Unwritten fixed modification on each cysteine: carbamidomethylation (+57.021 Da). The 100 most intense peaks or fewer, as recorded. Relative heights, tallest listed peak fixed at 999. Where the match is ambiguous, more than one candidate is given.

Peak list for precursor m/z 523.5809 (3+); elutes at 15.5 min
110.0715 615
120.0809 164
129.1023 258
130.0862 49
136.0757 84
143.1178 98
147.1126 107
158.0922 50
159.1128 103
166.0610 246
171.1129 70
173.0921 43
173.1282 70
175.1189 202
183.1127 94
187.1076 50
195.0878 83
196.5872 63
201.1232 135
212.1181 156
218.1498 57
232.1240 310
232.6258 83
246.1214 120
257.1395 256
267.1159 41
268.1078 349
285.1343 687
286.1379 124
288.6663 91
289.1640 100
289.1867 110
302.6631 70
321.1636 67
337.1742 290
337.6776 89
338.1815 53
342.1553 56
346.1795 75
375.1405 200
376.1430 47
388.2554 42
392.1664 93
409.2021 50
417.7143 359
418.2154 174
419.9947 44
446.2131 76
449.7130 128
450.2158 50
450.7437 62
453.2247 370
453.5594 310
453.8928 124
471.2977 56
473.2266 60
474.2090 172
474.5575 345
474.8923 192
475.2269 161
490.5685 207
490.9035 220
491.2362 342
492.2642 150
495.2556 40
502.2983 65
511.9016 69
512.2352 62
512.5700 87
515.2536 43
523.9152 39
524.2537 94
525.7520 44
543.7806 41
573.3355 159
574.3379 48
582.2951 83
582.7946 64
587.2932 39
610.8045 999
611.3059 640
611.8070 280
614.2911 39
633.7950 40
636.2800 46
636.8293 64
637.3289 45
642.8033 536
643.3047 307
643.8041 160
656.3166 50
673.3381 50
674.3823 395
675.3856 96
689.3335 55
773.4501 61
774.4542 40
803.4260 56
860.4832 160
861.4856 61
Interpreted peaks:
- 175.1189: y1 +R
- 321.1636: y4++ +M(+15.99)RY
- 449.7130: y6++ +QE
- 614.2911: y9++ +LTD
- 642.8033: y10++ +G
- 474.5575: y11+++ +H
- 285.1343: b2 +FH
- 342.1553: b3 +G
- 158.0922: y1-NH3
- 289.1640: y4-CH4SO++
- 417.7143: y6-CH4SO++
- 582.2951: y9-CH4SO++
- 610.8045: y10-CH4SO++
- 633.7950: y10-H2O++
- 257.1395: a2
- 110.0715: imm(H)
- 120.0809: imm(F)
- 136.0757: imm(Y)
- 286.1379: b2 M+1
- 418.2154: y6-CH4SO++ M+1
- 450.2158: y6++ M+1
- 474.8923: y11+++ M+1
- 475.2269: y11+++ M+2
- 582.7946: y9-CH4SO++ M+1
- 611.3059: y10-CH4SO++ M+1
- 611.8070: y10-CH4SO++ M+2
- 643.3047: y10++ M+1
- 643.8041: y10++ M+2
ID: FHGLTDQEM(+15.99)RYR
Match confidence: very likely
Modifications: oxidation on M9 | Cleavages seen: 6 of 11 | Stretches of unproven order: L4-D6, Q7-E8, M9-Y11

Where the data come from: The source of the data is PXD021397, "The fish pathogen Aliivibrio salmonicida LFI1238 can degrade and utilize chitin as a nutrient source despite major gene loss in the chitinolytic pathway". Sample organism: Aliivibrio salmonicida LFI1238. The enzyme used for digestion was trypsin. Which instrument and fragmentation? Q Exactive and HCD.